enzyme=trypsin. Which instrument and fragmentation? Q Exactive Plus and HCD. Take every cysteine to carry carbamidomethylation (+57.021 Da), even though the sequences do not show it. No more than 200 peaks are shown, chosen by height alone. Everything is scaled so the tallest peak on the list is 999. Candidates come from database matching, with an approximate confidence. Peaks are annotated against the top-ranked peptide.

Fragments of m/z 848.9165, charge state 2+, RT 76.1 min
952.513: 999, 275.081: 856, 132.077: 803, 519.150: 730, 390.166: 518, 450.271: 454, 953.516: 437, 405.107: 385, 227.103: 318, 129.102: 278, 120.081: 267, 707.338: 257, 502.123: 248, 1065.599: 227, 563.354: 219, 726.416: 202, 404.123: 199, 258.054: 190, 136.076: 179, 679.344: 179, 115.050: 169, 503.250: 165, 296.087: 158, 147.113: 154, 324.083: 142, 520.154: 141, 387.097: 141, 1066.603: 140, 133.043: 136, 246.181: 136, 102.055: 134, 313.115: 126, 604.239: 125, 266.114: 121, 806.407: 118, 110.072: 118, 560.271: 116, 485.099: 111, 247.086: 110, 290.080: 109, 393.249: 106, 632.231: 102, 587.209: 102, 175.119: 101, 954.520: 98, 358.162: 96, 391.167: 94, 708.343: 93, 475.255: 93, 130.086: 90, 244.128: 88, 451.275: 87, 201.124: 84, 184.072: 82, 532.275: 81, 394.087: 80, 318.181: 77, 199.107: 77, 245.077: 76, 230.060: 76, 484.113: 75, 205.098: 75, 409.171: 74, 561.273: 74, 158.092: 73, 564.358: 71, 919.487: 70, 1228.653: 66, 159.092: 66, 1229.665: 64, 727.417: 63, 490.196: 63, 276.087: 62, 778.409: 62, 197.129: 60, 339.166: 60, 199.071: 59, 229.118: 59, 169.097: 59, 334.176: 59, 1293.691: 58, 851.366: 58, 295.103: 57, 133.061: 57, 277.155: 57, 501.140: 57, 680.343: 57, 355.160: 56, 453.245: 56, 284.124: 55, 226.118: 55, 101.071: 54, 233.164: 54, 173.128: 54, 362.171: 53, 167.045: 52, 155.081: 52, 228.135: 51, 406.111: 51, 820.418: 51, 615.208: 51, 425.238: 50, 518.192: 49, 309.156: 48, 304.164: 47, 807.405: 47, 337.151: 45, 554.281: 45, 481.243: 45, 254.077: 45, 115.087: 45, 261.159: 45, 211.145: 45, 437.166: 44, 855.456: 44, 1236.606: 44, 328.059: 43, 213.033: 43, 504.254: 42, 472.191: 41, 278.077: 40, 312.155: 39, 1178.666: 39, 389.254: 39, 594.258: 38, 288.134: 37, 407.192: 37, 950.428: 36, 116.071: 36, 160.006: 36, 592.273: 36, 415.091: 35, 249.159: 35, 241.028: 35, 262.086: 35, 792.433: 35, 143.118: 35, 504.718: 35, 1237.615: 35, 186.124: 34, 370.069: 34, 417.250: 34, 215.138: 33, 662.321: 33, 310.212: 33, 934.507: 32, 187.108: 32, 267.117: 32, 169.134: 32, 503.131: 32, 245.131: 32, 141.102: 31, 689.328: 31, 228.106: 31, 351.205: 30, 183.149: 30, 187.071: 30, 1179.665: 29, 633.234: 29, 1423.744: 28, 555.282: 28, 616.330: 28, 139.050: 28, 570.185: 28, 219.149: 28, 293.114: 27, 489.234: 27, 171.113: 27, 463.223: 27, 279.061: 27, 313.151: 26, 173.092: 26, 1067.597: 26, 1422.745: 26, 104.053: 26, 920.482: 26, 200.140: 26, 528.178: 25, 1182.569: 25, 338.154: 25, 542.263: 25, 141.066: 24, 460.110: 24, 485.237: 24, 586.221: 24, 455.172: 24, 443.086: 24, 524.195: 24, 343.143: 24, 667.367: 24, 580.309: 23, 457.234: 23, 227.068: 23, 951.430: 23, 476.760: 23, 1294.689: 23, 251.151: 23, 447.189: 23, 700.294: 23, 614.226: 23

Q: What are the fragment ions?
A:
m/z 102.055: imm. E
m/z 120.081: imm. F
m/z 129.102: y1-H2O
m/z 130.086: y1-NH3
m/z 133.043: imm. C(cam)
m/z 136.076: imm. Y
m/z 143.118: int(LG-CO)
m/z 147.113: y1
m/z 171.113: int(LG)
m/z 183.149: int(IP-CO)
m/z 199.107: int(PE-CO)
m/z 201.124: int(DI-CO)
m/z 205.098: int(GF)
m/z 211.145: int(IP)
m/z 227.068: int(ED-H2O)
m/z 227.103: int(PE)
m/z 228.106: int(PE)+i
m/z 229.118: int(DI)
m/z 245.077: int(ED)
m/z 246.181: y2
m/z 247.086: a2
m/z 249.159: int(YL-CO)
m/z 258.054: b2-NH3
m/z 262.086: int(CE-CO)
m/z 275.081: b2
m/z 277.155: int(YL)
m/z 290.080: int(CE)
m/z 293.114: int(EY)
m/z 304.164: int(GFV)
m/z 318.181: int(LGF)
m/z 334.176: int(YLG)
m/z 358.162: int(EDI)
m/z 387.097: b3-NH3
m/z 390.166: int(PEY)
m/z 391.167: int(PEY)+i
m/z 393.249: y3
m/z 404.123: b3
m/z 405.107: int(CED)
m/z 406.111: int(CED)+i
m/z 417.250: int(LGFV)
m/z 450.271: y4
m/z 451.275: y4+i
m/z 476.760: y8(2+)
m/z 481.243: int(YLGF)
m/z 501.140: b4-H2O
m/z 502.123: b4-NH3
m/z 503.131: b4-NH3+i
m/z 503.250: int(IPEY)
m/z 504.254: int(IPEY)+i
m/z 518.192: int(CEDI)
m/z 519.150: b4
m/z 520.154: b4+i
m/z 560.271: int(PEYLG)
m/z 561.273: int(PEYLG)+i
m/z 563.354: y5
m/z 564.358: y5+i
m/z 604.239: a5
m/z 614.226: b5-H2O
m/z 615.208: b5-NH3
m/z 632.231: b5
m/z 633.234: b5+i
m/z 707.338: int(PEYLGF)
m/z 708.343: int(PEYLGF)+i
m/z 726.416: y6
m/z 727.417: y6+i
m/z 855.456: y7
m/z 934.507: y8-H2O
m/z 952.513: y8
m/z 953.516: y8+i
m/z 954.520: y8+2i
m/z 1065.599: y9
m/z 1066.603: y9+i
m/z 1422.745: y12
m/z 1423.744: y12+i

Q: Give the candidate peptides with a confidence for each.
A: NCEDIIPEYLGFVK (high)